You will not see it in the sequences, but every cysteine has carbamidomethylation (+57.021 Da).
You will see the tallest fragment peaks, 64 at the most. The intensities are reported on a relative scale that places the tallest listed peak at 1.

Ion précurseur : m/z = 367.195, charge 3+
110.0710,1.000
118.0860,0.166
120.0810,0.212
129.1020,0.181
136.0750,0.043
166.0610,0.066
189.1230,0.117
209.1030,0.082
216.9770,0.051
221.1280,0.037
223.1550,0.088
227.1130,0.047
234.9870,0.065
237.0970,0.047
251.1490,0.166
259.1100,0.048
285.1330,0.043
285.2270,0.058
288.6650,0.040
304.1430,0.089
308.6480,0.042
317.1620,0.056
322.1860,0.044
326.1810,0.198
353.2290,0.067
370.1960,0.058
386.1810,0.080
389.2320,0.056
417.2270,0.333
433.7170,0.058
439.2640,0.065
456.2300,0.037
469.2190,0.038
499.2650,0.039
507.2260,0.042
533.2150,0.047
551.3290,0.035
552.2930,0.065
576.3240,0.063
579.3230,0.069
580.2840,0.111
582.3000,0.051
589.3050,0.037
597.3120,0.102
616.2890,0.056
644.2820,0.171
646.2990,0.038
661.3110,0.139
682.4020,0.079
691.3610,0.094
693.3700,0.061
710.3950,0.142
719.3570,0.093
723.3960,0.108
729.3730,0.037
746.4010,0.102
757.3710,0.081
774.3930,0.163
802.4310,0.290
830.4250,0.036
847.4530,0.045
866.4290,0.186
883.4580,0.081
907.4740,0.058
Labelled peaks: 118.0860 (y1), 189.1230 (y2), 326.1810 (y3), 439.2640 (y4), 576.3240 (y5), 288.6650 (y5^2), 723.3960 (y6), 661.3110 (b5), 774.3930 (b6), 456.2300 (b7^2), 907.4740 (y8-CH4SO), 259.1100 (b2-NH3), 507.2260 (b4-NH3), 597.3120 (b5-CH4SO), 644.2820 (b5-NH3), 710.3950 (b6-CH4SO), 757.3710 (b6-NH3), 847.4530 (b7-CH4SO), 746.4010 (a6), 209.1030 (HA internal), 223.1550 (HI-CO internal), 251.1490 (HI internal), 285.1330 (FH internal), 322.1860 (IHA internal), 386.1810 (TFH internal), 499.2650 (TFHI internal), 533.2150 (M(ox)TFH internal), 110.0710 (H immonium), 120.0810 (F immonium)
Suggested sequence: KM(ox)TFHIHAV
Posterior probability: 99%
Runners-up: n/a
Elemental formula: C50H78N14O12S
Explained intensity: 57%
Bond coverage: 6 of 8
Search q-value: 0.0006
Source protein: Dynein axonemal assembly factor 9 (DNAAF9, Q5TEA3)
Measured neutral mass: 1098.563 Da
Order not fixed by the main ion series: K1-T3

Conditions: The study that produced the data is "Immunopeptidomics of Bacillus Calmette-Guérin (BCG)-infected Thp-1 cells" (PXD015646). Recorded for this sample: organism: Homo sapiens infected with Mycobacterium bovis BCG; strain: THP-1; material: macrophage-like cells (PMA-differentiated); treatment: infection with BCG-GFP; extract: HLA class I-bound peptides (W6/32 immunoprecipitation); fraction: pooled even HPLC fractions. The samples were not digested with a protease. The mass spectrometer was Orbitrap Fusion Lumos.